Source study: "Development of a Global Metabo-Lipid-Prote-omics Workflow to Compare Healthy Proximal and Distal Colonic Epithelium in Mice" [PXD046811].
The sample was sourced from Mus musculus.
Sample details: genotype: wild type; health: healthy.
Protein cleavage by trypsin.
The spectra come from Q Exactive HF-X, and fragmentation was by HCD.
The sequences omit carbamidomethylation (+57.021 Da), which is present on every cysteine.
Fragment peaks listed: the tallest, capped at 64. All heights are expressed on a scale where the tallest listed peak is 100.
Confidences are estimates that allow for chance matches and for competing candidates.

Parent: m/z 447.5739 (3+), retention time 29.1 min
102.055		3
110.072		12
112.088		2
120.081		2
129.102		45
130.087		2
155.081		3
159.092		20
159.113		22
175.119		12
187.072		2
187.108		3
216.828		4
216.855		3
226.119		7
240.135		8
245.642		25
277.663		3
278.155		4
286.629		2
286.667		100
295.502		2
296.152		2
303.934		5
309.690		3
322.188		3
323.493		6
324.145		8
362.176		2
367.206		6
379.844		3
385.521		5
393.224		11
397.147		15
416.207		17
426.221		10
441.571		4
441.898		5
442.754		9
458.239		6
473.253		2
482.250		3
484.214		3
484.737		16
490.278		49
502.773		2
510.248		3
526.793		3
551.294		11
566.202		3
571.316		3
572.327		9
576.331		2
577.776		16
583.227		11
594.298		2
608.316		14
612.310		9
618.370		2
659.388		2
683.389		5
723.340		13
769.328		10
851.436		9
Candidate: (-17.03)-QKPRDDKPAFR (confidence 99%)
Calculated mass: 1339.6997 Da
Source protein: Caldesmon 1 (Cald1, E9QA15)
Residues: 426-436
Protein's organism: Mus musculus
Residues whose order the peaks leave open: Q1-K2, R4-D5
Peak identities: {"490.278": "y4", "245.642": "y4^2", "416.207": "y7-NH3^2", "608.316": "b5", "723.340": "b6", "175.119": "y1", "551.294": "y9^2", "393.224": "y3", "426.221": "b7^2", "612.310": "int. PRDDK", "851.436": "b7", "240.135": "b2", "367.206": "y6^2", "441.898": "precursor-NH3^3", "441.571": "precursor-H2O^3", "484.214": "int. PRDD", "322.188": "y2", "309.690": "y5^2", "120.081": "imm. F", "112.088": "imm. R-NH3", "362.176": "b6^2", "502.773": "y8^2", "618.370": "y5", "473.253": "y4-NH3", "296.152": "b5-NH3^2"}